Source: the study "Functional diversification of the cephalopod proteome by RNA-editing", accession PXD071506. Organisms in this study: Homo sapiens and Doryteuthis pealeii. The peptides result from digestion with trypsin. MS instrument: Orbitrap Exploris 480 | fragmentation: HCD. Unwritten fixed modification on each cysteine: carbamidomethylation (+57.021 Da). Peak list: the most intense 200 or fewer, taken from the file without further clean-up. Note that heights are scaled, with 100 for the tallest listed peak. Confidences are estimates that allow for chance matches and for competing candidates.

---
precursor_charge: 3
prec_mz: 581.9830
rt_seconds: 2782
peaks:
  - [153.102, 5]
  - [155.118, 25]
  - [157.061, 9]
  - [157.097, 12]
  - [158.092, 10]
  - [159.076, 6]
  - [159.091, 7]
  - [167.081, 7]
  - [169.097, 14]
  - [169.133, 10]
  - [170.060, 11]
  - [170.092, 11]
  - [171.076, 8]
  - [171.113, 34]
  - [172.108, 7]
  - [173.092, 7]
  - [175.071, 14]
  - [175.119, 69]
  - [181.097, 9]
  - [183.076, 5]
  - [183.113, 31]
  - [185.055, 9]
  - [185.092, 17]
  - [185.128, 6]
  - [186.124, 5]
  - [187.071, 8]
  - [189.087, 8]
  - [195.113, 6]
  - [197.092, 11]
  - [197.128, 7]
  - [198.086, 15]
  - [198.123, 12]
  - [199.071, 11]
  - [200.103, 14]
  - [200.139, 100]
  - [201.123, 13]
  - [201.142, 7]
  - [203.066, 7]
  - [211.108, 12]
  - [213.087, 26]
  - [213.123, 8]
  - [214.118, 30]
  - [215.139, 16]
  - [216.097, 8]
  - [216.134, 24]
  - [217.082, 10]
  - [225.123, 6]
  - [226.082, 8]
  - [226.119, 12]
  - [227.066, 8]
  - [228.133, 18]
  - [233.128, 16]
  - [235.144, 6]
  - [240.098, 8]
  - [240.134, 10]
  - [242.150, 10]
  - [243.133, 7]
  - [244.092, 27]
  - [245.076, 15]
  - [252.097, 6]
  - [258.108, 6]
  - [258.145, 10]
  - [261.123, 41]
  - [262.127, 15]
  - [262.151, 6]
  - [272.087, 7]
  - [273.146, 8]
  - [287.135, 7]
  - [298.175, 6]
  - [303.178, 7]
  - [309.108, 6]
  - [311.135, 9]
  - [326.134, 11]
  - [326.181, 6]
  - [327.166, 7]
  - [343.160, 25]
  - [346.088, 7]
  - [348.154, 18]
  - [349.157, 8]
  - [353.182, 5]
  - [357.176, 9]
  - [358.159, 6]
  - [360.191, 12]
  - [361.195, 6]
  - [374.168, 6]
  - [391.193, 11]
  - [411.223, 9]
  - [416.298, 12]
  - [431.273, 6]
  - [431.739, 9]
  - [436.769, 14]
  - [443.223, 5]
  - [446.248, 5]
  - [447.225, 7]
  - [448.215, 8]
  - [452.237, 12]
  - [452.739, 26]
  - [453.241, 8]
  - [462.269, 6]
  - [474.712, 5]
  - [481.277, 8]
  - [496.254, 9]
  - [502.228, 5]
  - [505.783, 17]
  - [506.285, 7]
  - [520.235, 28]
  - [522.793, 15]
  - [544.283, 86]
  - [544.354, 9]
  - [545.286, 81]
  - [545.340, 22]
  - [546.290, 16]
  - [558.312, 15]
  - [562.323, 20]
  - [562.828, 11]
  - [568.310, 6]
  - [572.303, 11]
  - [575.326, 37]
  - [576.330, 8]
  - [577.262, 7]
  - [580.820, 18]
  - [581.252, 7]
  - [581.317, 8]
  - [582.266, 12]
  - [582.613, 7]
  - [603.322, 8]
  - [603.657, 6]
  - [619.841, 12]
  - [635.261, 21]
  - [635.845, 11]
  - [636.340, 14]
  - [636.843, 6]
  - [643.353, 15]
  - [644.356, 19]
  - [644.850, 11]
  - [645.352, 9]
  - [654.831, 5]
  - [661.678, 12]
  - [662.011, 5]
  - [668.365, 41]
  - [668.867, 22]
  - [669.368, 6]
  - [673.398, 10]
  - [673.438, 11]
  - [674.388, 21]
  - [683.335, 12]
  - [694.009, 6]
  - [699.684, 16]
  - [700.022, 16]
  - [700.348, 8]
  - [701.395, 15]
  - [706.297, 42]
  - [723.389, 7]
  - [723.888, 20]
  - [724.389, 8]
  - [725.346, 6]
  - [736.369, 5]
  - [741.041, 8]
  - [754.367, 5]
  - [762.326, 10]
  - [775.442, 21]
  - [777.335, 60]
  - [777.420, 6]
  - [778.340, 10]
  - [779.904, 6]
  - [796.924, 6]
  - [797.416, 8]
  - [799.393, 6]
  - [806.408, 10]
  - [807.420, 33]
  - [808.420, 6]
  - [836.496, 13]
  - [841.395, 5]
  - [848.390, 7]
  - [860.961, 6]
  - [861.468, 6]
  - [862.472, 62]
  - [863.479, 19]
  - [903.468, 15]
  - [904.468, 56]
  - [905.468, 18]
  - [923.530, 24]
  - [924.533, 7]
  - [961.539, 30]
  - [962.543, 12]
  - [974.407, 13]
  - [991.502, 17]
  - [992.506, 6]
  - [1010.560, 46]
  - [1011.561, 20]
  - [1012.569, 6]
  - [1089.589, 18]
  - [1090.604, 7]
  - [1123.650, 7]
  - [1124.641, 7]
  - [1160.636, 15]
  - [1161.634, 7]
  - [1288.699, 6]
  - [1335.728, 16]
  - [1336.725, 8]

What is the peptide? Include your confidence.
- VNELQAQVSTVGSQKR [very high, 99%]

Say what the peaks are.
y1-NH3: 158.09
y1: 175.12
a2: 186.12
b2-NH3: 197.09
b2: 214.12
int(TVG-H2O): 240.13
int(TVG): 258.15
b3-NH3: 326.13
b3: 343.16
int(NEL): 357.18
y3: 431.27
y8(2+): 431.74
y9(2+): 481.28
y11-NH3(2+): 572.30
y5: 575.33
y5 iso1: 576.33
y12-H2O(2+): 635.85
y12-NH3(2+): 636.34
y12-NH3(2+) iso1: 636.84
y6: 674.39
y13(2+): 701.40
y7: 775.44
y8: 862.47
y8 iso1: 863.48
y9: 961.54
y9 iso1: 962.54
y10: 1089.59
y11: 1160.64
y11 iso1: 1161.63
y12: 1288.70

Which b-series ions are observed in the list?
b2 and b3.

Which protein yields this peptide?
Myosin heavy chain isoform C (MYH, G4V4Y8, Doryteuthis pealeii), residues 1713 to 1728; the same sequence is also encoded elsewhere (other genes: 1).

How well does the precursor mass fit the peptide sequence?
With a calculated m/z of 581.9831, the error comes to -0.2 ppm.

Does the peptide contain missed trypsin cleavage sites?
1 missed, following K15.